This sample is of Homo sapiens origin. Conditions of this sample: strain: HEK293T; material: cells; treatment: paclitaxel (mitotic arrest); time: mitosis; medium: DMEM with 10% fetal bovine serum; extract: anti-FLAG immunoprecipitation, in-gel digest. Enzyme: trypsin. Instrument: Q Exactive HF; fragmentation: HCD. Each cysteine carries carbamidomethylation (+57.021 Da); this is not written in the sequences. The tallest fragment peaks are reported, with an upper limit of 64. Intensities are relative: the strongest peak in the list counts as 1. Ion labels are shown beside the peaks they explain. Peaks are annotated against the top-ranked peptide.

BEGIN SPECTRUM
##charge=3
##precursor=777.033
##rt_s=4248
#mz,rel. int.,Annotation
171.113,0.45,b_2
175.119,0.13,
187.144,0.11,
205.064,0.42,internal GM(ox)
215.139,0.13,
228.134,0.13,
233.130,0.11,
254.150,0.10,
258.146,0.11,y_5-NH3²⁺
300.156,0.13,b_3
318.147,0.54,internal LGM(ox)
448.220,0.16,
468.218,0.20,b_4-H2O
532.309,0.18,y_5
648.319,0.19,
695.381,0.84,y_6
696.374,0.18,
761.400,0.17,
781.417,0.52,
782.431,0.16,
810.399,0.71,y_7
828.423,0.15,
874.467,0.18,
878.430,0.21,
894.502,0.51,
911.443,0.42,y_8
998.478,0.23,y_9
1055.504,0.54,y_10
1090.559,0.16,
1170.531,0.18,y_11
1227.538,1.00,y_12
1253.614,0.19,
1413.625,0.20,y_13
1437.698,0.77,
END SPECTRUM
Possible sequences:
* GLEWLGM(ox)IWGDGSTDYNSALK, 99%
Formula: C104H153N25O34S
Calculated monoisotopic mass: 2328.0732 Da
Share of listed intensity explained: 59%
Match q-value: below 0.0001
Observed mass: 2328.077 Da
Order not fixed by the main ion series: G1-L2, W4-I8, N17-K21